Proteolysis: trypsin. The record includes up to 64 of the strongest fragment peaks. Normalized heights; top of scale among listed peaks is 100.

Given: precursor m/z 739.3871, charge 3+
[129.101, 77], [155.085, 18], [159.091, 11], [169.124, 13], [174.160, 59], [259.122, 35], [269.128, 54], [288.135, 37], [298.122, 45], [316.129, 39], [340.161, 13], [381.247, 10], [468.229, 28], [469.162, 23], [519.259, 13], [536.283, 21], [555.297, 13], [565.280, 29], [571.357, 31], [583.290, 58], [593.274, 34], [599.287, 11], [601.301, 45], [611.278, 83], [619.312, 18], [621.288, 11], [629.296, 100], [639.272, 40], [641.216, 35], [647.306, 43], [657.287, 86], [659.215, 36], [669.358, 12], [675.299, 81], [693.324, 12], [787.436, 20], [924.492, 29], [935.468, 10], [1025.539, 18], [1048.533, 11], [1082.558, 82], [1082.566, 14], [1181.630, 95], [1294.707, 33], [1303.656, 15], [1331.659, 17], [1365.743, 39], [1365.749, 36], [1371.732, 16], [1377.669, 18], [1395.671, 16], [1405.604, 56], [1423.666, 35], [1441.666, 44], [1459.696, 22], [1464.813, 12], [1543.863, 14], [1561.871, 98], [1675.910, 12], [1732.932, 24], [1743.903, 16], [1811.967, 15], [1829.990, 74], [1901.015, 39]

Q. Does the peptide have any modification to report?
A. None to report.

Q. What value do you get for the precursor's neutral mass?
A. Neutral mass = 3 × (m/z − 1.00728) = 2215.139 Da.

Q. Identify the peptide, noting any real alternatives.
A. EWAPGNPVAIVGTHTDSPVLR
Probability correct: 0.99
Alternative assignments: none found

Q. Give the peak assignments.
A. 159.091 [Imm-W], 288.135 [a2], 298.122 [b2-H2O], 316.129 [b2], 340.161 [THT internal], 381.247 [PVAI internal], 536.283 [PGNPVA internal], 571.357 [y5], 669.358 [y6-NH3], 787.436 [y7], 924.492 [y8], 1025.539 [y9], 1082.558 [y10], 1181.630 [y11], 1294.707 [y12], 1365.749 [y13], 1464.813 [y14], 1543.863 [y15-H2O], 1561.871 [y15], 1675.910 [y16], 1732.932 [y17], 1811.967 [y18-H2O], 1829.990 [y18], 1901.015 [y19]

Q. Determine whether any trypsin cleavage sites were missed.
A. No site was missed.

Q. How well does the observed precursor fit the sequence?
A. Theory gives m/z 739.3868; the error is then +0.4 ppm.